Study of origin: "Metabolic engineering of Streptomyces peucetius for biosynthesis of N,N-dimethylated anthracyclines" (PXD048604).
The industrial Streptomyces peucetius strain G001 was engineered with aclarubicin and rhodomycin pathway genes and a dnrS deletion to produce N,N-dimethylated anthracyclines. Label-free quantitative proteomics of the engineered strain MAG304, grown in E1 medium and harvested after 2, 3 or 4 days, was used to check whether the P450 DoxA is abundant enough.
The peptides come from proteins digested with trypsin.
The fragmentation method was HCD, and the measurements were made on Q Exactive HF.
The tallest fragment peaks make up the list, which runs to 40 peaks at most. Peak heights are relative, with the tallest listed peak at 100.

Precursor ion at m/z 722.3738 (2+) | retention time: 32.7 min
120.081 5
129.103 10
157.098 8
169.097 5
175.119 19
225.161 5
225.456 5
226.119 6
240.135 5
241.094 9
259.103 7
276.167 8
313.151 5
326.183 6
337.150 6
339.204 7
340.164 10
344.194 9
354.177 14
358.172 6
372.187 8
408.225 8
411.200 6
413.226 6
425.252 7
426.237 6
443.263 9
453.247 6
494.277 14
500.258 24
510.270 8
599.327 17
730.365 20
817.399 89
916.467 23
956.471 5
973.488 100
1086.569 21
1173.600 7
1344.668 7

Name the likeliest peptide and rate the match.
#1 VGGGSLGVSMVSHTR [0.99]

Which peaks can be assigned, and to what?
ion	m/z
y1 +R	175.119
y2 +T	276.167
y3 +H	413.226
y4 +S	500.258
y5 +V	599.327
y6 +M	730.365
y7 +S	817.399
y8 +V	916.467
y9 +G	973.488
y10 +L	1086.569
y11 +S	1173.600
y14 +GGG	1344.668
b2 +VG	157.098
b5 +GGS	358.172
y9-NH3	956.471
b5-H2O	340.164
b6-H2O	453.247
b7-H2O	510.270
a2	129.103
GGGS internal	259.103

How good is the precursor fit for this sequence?
Calculated m/z 722.3723 implies an error of +2.1 ppm.